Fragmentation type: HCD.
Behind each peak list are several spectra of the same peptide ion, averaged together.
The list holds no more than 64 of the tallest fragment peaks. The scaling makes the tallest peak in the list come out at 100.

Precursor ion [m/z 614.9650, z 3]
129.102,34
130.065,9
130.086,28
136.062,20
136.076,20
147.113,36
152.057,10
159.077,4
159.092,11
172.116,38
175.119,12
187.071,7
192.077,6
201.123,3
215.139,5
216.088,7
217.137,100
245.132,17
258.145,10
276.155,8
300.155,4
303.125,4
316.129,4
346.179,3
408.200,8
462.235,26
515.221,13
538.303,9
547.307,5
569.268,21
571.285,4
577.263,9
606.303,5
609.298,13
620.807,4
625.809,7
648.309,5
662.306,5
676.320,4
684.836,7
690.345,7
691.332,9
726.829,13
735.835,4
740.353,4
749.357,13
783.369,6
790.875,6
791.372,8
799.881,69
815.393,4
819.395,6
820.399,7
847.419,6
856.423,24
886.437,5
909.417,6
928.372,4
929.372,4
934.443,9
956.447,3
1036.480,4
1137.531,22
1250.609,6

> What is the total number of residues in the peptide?
14 residues long.

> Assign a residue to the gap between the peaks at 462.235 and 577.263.
The interval measures 115.028 and matches aspartate (D), residue mass 115.027.

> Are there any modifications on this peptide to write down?
No, there is none to report.

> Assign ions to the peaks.
147.113 -> y(1) +K; 276.155 -> y(2) +E; 462.235 -> y(3) +W; 577.263 -> y(4) +D; 690.345 -> y(5) +L; 819.395 -> y(6) +E; 956.447 -> y(7) +H; 620.807 -> y(9)++ +QR; 684.836 -> y(10)++ +Q; 749.357 -> y(11)++ +E; 799.881 -> y(12)++ +T; 856.423 -> y(13)++ +L; 571.285 -> y(13)+++; 245.132 -> b(2) +ML; 346.179 -> b(3) +T; 691.332 -> b(11)++; 129.102 -> y(1)-H2O; 130.086 -> y(1)-NH3; 258.145 -> y(2)-H2O; 676.320 -> y(10)-NH3++; 740.353 -> y(11)-H2O++; 790.875 -> y(12)-H2O++; 791.372 -> y(12)-NH3++; 847.419 -> y(13)-H2O++; 217.137 -> a(2); 215.139 -> LT internal; 316.129 -> WE internal; 159.092 -> imm(W)

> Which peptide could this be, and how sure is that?
MLTEQQRHELDWEK [99%]